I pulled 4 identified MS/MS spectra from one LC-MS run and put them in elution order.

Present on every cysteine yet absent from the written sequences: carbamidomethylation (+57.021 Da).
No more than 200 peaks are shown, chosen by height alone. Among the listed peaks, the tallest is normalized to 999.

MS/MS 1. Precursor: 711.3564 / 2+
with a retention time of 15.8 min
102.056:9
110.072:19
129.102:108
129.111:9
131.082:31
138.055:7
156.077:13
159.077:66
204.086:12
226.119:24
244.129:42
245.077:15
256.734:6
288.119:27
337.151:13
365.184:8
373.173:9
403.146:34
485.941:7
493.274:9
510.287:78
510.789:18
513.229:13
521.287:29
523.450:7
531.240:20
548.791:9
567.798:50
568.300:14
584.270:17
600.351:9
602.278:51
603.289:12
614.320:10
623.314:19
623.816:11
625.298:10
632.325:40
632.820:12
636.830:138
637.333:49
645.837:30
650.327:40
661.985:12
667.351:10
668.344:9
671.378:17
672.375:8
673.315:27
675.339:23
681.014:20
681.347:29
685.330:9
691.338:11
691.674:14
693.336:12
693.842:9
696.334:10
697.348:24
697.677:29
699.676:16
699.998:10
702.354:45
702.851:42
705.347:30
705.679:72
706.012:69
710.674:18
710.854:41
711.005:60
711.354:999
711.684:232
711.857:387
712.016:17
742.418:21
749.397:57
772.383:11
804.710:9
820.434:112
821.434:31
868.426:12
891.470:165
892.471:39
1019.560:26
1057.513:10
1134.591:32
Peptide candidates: {"SAEDKAAVERSKM": "very high"}
Monoisotopic mass: 1420.6980 Da
Backbone bonds with an ion: 10 of 12
Cleavage: one end was not made by the enzyme
Ion assignments: prec++ 711.354; prec++ iso1 711.857; y8 891.470; b12++ 636.830; y7 820.434; y9++ 510.287; b2 159.077; y6 749.397; b6 602.278; y10++ 567.798; b12++ iso1 637.333; prec-H2O++ 702.354; internal DK 244.129; prec-H2O++ iso1 702.851; y11++ 632.325; y5 650.327; y8 iso1 892.471; b4 403.146; y10 1134.591; a2 131.082; y7 iso1 821.434; y4 521.287; b7 673.315; b3 288.119; y9 1019.560; b5 531.240; y11-H2O++ 623.314; y9++ iso1 510.789; b6-H2O 584.270; internal ED 245.077; y10++ iso1 568.300; b5-H2O 513.229; y11-H2O++ iso1 623.816; b8 772.383; internal EDK 373.173; Imm-E 102.056; y3 365.184

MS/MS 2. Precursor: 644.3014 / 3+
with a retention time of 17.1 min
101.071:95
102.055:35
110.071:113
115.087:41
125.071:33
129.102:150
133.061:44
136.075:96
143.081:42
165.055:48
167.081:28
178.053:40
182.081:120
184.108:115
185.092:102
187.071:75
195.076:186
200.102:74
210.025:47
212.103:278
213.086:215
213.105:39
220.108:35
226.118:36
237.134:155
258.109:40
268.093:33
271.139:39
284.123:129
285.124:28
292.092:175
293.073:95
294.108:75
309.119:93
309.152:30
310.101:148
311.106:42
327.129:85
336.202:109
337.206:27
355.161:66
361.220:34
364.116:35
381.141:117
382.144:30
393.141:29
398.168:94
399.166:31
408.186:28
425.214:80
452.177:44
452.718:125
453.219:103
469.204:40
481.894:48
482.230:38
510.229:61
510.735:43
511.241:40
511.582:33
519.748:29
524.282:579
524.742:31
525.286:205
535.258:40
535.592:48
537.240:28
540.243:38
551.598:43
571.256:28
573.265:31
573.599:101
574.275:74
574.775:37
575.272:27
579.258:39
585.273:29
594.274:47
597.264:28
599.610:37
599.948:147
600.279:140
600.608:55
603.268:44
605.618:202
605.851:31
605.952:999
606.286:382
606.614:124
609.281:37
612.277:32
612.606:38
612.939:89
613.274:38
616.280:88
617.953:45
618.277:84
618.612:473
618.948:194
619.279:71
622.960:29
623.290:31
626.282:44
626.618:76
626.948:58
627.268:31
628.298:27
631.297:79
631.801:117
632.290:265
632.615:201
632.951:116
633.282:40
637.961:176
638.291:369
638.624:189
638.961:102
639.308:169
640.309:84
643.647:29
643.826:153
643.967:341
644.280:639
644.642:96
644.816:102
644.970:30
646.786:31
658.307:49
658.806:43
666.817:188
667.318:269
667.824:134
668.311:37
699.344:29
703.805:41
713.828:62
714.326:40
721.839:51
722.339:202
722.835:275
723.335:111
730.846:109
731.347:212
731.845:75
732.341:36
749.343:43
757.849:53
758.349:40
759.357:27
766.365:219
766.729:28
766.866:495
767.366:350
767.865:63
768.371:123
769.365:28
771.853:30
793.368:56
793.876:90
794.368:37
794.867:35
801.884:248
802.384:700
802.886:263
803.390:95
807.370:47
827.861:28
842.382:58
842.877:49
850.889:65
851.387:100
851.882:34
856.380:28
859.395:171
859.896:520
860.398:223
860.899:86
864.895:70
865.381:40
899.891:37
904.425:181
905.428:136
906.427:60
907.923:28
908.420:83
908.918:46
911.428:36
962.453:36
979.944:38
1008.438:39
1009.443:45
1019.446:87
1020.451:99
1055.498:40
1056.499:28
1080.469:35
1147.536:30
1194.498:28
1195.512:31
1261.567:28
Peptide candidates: {"NPDAAQANKN[Deamidated]HQDVRSY at M+2": "high"}
Monoisotopic mass: 1927.8773 Da
Backbone bonds with an ion: 14 of 16
Ion assignments: y16+++ iso1 605.952; y14++ iso1 802.384; y4 524.282; y15++ iso1 859.896; y13++ iso1 766.866; y16+++ iso2 606.286; prec-NH3+++ iso1 638.291; y13++ iso2 767.366; b2 212.103; y12-NH3++ iso1 722.835; y11++ iso1 667.318; y14++ iso2 802.886; y14++ 801.884; y15++ iso2 860.398; y13++ 766.365; y12++ iso1 731.347; y4 iso1 525.286; y12-NH3++ 722.339; y16+++ 605.618; prec-NH3+++ iso2 638.624; y11++ 666.817; b2-NH3 195.076; y7 904.425; prec-NH3+++ 637.961; y15++ 859.395; y5 639.308; b3-NH3 310.101; y7 iso1 905.428; y11++ iso2 667.824; internal PDA 284.123; y7++ 452.718; y1 182.081; b4-NH3 381.141; y10++ iso1 631.801; a2 184.108; Imm-H 110.071; y12-NH3++ iso2 723.335; y12++ 730.846; y7++ iso1 453.219; prec-NH3+++ iso3 638.961; y15+++ iso1 573.599; y15-NH3++ iso1 851.387; y8 iso1 1020.451; Imm-Y 136.075; y14++ iso3 803.390; Imm-Q 101.071; b4 398.168; b3-H2O 309.119; y14-NH3++ iso1 793.876; y8 1019.446; y15++ iso3 860.899; b3 327.129; y5 iso1 640.309; y16++ iso1 908.420; y3 425.214; y10++ 631.297; y12++ iso2 731.845; y9++ 574.275; internal PDAA 355.161; y15-NH3++ 850.889; y13++ iso3 767.865; y8++ 510.229; y7 iso2 906.427; y14-NH3++ 793.368; y13-NH3++ 757.849; y12-H2O++ 721.839; y11-NH3++ 658.307; y16++ iso2 908.918; b10-NH3 iso1 1009.443; b5-NH3 452.177; y11-NH3++ iso1 658.806; y8++ iso1 510.735; b3-NH3 iso1 311.106; y8++ iso2 511.241; y13-NH3++ iso1 758.349; internal DAA 258.109; b5 469.204; internal AAQ 271.139; b10-NH3 1008.438; b2 iso1 213.105; y9++ iso1 574.775; y12++ iso3 732.341; y15-NH3++ iso2 851.882; y15+++ 573.265; y9 1147.536; b4-NH3 iso1 382.144; y16++ 907.923; y3-NH3 408.186; internal PDA iso1 285.124; b6 597.264; y9++ iso2 575.272

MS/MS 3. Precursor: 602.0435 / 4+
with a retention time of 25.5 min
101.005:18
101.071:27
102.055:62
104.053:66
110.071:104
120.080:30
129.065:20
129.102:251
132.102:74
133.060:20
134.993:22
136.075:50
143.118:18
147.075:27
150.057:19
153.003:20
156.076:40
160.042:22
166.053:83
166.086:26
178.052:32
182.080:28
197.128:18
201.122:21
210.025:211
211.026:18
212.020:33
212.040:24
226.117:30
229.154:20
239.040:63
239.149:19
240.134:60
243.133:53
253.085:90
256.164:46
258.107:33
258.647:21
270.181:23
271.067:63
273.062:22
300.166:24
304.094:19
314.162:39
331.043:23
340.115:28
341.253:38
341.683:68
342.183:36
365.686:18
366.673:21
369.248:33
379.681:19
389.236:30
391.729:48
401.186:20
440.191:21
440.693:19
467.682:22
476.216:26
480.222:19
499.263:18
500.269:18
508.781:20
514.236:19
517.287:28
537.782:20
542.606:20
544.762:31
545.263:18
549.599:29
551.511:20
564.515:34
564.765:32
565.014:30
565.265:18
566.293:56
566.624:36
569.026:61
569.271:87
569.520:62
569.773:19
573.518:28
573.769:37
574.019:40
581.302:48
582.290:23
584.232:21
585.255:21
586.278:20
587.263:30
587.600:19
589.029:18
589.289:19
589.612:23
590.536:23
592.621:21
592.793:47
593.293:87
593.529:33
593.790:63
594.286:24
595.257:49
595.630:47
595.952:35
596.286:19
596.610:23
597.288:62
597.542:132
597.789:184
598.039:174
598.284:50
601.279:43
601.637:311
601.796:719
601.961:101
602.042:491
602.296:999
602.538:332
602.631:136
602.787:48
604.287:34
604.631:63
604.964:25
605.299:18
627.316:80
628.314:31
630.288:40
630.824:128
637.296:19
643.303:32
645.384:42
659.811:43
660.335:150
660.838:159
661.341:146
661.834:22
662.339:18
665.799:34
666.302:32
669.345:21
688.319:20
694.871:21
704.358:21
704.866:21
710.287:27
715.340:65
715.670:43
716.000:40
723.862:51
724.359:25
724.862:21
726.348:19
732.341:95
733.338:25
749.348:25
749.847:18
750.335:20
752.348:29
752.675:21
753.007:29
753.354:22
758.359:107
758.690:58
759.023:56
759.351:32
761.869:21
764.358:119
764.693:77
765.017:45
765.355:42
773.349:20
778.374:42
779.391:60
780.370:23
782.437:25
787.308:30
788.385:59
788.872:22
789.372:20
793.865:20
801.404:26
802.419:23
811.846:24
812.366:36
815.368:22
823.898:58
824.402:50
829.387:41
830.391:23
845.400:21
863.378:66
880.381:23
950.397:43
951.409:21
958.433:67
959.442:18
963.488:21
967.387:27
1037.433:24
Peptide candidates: {"LDRNQMAEKDEYEHKQKEL at M+1": "very high"}
Monoisotopic mass: 2403.1489 Da
Backbone bonds with an ion: 16 of 18
Ion assignments: prec-NH3++++ iso1 597.789; prec-NH3++++ iso2 598.039; prec-NH3++++ 597.542; y18+++ 764.358; b6 758.359; Imm-H 110.071; y14+++ 593.293; b5 627.316; y18+++ iso1 764.693; y1 132.102; b8 958.433; Imm-M 104.053; b17+++ 715.340; prec-H2O++++ 597.288; Imm-E 102.055; y12-H2O++ 779.391; y12++ 788.385; y13++ 823.898; y2-H2O 243.133; y11++ 723.862; Imm-Y 136.075; y13++ iso1 824.402; prec-NH3++++ iso3 598.284; y6++ 391.729; b17+++ iso1 715.670; y10++ 659.811; y5 645.384; b7 829.387; b17+++ iso2 716.000; y18++++ iso2 574.019; b5++ 314.162; y18++++ iso1 573.769; b7-NH3 812.366; b11++ 665.799; b11++ iso1 666.302; y17++++ 544.762; b5 iso1 628.314; b14+++ 587.263; y3 389.236; y13+++ 549.599; y4 517.287; y18++++ 573.518; Imm-Q 101.071; y6 782.437; y11++ iso1 724.359; b13++ 811.846; b7 iso1 830.391; b14++ 880.381; a2 201.122; y11++ iso2 724.862; y8++ 537.782; b10+++ 401.186; internal DRNQ 514.236; b14+++ iso1 587.600; b6++ 379.681; b4 499.263; b8 iso1 959.442; b4 iso1 500.269

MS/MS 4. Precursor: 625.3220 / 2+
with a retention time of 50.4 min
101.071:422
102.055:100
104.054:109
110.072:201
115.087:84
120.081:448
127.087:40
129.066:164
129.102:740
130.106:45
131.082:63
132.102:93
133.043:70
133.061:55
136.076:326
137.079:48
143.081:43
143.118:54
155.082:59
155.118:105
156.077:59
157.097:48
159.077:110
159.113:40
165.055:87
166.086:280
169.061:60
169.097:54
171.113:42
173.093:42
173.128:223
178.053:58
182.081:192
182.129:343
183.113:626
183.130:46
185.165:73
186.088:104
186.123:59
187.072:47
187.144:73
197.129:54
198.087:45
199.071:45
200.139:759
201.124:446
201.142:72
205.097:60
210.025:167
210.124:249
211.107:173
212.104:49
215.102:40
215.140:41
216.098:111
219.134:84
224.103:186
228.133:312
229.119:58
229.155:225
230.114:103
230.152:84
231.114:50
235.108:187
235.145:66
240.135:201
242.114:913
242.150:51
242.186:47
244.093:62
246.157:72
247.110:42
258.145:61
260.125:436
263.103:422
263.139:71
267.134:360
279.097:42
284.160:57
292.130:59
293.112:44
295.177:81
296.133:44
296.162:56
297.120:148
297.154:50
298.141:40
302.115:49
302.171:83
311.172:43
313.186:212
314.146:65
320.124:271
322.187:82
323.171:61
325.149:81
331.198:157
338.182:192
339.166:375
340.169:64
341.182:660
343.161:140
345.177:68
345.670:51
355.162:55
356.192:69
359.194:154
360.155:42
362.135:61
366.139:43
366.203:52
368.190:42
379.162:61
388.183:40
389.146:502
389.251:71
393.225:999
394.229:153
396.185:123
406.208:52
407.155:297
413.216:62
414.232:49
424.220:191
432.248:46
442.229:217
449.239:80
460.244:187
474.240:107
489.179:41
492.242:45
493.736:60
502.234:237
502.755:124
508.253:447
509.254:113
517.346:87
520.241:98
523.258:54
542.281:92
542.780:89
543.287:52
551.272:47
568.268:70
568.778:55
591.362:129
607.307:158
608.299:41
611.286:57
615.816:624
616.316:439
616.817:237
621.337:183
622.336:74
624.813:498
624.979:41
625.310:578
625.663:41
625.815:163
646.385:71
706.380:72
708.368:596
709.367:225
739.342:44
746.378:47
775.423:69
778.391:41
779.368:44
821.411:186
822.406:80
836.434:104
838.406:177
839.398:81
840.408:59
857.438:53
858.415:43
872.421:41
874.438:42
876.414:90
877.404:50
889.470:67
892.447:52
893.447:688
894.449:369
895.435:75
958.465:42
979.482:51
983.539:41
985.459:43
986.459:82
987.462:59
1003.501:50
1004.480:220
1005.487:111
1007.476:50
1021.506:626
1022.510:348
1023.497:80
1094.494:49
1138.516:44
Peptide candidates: {"QVQGQSIDARF at M+1": "very high"}
Monoisotopic mass: 1247.6258 Da
Backbone bonds with an ion: 9 of 10
Ion assignments: y3 393.225; a2 200.139; y8 893.447; y9 1021.506; prec-H2O++ 615.816; y6 708.368; Imm-F 120.081; y4 508.253; prec-H2O++ iso1 616.316; a1 101.071; b3-NH3 339.166; y8 iso1 894.449; y9 iso1 1022.510; b2 228.133; y1 166.086; b2-H2O 210.124; prec-H2O++ iso2 616.817; y6 iso1 709.367; y9-NH3 1004.480; b3-H2O 338.182; y5 621.337; b8-H2O 838.406; b2-NH3 211.107; y3 iso1 394.229; b4-NH3 396.185; y4 iso1 509.254; y9-NH3 iso1 1005.487; y7 836.434; b10++ 542.281; y8-NH3 876.414; b10++ iso1 542.780; y2 322.187; y5 iso1 622.336; a2 iso1 201.142; b3 356.192; internal QGQ 314.146; b3-NH3 iso1 340.169; b4 413.216; b5-H2O 523.258; y9-H2O 1003.501; y5++ 311.172

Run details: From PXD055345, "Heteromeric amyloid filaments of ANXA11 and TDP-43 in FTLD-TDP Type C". The sample analysed here came from Homo sapiens. Protein cleavage by chymotrypsin. Precursors were fragmented using HCD; instrument: Q Exactive Plus.